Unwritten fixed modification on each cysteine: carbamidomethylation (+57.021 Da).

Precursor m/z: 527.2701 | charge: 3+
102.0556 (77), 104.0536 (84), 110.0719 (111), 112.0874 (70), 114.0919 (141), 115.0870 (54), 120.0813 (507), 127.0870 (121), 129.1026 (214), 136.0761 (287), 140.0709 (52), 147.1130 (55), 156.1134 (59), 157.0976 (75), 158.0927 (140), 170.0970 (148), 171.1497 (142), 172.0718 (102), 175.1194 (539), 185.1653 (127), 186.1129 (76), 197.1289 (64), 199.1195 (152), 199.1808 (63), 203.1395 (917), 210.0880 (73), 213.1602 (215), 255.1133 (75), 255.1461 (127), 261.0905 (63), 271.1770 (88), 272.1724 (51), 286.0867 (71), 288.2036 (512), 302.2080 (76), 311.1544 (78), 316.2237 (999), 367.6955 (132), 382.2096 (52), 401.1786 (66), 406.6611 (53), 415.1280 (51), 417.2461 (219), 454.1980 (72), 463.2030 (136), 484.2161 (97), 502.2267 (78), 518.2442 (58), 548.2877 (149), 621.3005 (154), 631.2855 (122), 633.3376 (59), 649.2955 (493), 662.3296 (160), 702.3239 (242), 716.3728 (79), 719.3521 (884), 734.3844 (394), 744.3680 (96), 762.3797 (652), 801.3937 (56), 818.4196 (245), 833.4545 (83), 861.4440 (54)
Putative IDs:
1) EDRTFLVGNMEIR [0.99]
Calculated mass: 1578.7824 Da | Precursor mass error: +3.8 ppm | Backbone bonds with an ion: 10 of 12 | From protein: Cartilage intermediate layer protein (CILP, F7C2J3) | Protein positions: 736-748 | Species: Equus caballus | Neutral mass: 1578.788 Da
Fragment annotation: 175.1194 (y1) | 288.2036 (y2) | 417.2461 (y3) | 548.2877 (y4) | 662.3296 (y5) | 719.3521 (y6) | 818.4196 (y7) | 401.1786 (b3) | 502.2267 (b4) | 649.2955 (b5) | 762.3797 (b6) | 861.4440 (b7) | 158.0927 (y1-NH3) | 271.1770 (y2-NH3) | 702.3239 (y6-NH3) | 801.3937 (y7-NH3) | 484.2161 (b4-H2O) | 631.2855 (b5-H2O) | 744.3680 (b6-H2O) | 102.0556 (a1) | 621.3005 (a5) | 734.3844 (a6) | 833.4545 (a7) | 129.1026 (int(VG-CO)) | 157.0976 (int(VG)) | 172.0718 (int(GN)) | 185.1653 (int(LV-CO)) | 213.1602 (int(LV)) | 261.0905 (int(ME)) | 104.0536 (immonium M) | 112.0874 (immonium R-NH3) | 120.0813 (immonium F)

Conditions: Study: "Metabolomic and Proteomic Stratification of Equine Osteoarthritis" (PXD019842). This one is from Equus caballus. Conditions of this sample: material: synovial fluid; extract: ProteoMiner depleted. Protease: trypsin. Source instrument: Q Exactive.